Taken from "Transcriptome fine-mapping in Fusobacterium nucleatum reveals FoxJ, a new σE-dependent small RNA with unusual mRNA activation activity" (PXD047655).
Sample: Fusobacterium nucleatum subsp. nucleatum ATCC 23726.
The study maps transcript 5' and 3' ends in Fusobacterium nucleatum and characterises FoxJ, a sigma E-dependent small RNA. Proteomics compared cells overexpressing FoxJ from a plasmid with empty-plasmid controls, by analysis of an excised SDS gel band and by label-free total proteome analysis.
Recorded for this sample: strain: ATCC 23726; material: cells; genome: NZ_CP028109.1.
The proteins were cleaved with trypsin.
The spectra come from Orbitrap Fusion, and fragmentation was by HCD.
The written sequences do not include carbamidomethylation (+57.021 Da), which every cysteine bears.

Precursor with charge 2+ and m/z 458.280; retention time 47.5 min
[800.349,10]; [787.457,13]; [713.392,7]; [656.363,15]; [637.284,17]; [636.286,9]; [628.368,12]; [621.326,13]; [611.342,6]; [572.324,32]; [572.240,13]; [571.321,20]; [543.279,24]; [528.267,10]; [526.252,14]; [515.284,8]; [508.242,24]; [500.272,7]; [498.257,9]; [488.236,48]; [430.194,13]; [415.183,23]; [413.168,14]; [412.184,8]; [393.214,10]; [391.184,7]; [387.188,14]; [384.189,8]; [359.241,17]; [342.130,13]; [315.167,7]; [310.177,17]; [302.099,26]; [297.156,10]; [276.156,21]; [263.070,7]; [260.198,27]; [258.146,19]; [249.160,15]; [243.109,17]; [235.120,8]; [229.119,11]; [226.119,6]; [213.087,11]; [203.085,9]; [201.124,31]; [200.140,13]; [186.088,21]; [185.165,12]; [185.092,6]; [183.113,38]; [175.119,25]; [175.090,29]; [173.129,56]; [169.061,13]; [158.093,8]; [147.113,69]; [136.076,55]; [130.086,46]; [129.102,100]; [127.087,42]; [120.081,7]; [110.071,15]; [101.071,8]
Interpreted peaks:
129.10,y1-H2O
130.09,y1-NH3
147.11,y1
260.20,y2
297.16,b3-H2O
302.10,internal-GED
315.17,b3
412.18,b4-H2O
413.17,b4-NH3
415.18,internal-GEDL
430.19,b4
515.28,a5
526.25,b5-NH3
543.28,b5
628.37,a6
656.36,b6
787.46,y7
Best match: KGEDLIIK [0.99]
Mods: none
Calculated mass: 914.5437 Da
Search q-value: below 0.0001
Protein match: GTPase Obg (obg, Q8RHS8)
Species: Fusobacterium nucleatum
Observed mass: 914.545 Da
Order not shown by the fragments: G2-E3